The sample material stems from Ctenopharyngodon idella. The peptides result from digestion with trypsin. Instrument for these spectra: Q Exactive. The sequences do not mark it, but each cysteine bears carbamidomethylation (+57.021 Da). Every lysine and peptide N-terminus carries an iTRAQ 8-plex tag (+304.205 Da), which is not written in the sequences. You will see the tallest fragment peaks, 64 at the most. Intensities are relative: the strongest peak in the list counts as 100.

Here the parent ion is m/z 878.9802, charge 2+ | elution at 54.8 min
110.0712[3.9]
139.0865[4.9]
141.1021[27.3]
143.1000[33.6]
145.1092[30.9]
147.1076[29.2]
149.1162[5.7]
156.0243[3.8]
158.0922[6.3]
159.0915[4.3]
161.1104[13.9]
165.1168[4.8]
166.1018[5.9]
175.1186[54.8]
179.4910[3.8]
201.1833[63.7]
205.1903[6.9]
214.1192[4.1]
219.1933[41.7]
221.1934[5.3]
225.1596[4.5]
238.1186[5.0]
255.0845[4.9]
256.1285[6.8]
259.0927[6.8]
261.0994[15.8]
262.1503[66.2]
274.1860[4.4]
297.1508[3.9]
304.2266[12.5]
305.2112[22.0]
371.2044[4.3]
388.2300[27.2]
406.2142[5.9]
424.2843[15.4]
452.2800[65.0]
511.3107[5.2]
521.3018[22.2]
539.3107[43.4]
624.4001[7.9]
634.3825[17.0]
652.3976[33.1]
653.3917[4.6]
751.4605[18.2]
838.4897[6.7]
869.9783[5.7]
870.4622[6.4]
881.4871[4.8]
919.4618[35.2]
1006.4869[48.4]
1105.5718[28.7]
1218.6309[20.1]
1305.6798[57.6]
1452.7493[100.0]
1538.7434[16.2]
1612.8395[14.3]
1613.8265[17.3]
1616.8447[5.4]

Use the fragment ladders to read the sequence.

Precursor m/z 878.9802, charge 2+, neutral mass 1755.946 Da.

Stepping through the y ions from the C-terminus, beginning from water plus a proton (19.018):
y1 175.1186: +156.1008 = R
y2 274.1860: +99.0674 = V
y3 388.2300: +114.0440 = N
y ion 919.4618: +531.2318 = an unassigned stretch
y ion 1006.4869: +87.0251 = S
y ion 1105.5718: +99.0849 = V
y ion 1305.6798: +200.1080 = a gap that could be L/I + S, or T + V
How far from the last y ion to MH+? 451.27 = F with the terminal +304.21

Reading from the N-terminal end, the b series starts at a proton (1.007):
b1 452.2800: +451.2727 = F with the terminal +304.21
b2 539.3107: +87.0307 = S
b3 652.3976: +113.0869 = L/I
b4 751.4605: +99.0629 = V
b5 838.4897: +87.0292 = S

Combined: FSLVS(531.2318 Da)NVR. These steps give only the mass of each gap. Read L as L or I.

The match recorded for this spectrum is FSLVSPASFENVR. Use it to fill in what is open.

The gap of 531.2318 is PASFE, calculated 531.233.
The whole peptide comes to 1755.946 Da, against 1755.946 measured.

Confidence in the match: very high, 99%
Peak assignments: 158.0922 y1-17, 175.1186 y1, 214.1192 int. NV, 238.1186 int. SPA-18, 256.1285 int. SPA, 274.1860 y2, 305.2112 cleaved tag, 371.2044 y3-17, 388.2300 y3, 424.2843 a1, 452.2800 b1, 511.3107 a2, 521.3018 b2-18, 539.3107 b2, 624.4001 a3, 634.3825 b3-18, 652.3976 b3, 751.4605 b4, 838.4897 b5, 869.9783 precursor-18^2+, 870.4622 precursor-17^2+, 919.4618 y8, 1006.4869 y9, 1105.5718 y10, 1218.6309 y11, 1305.6798 y12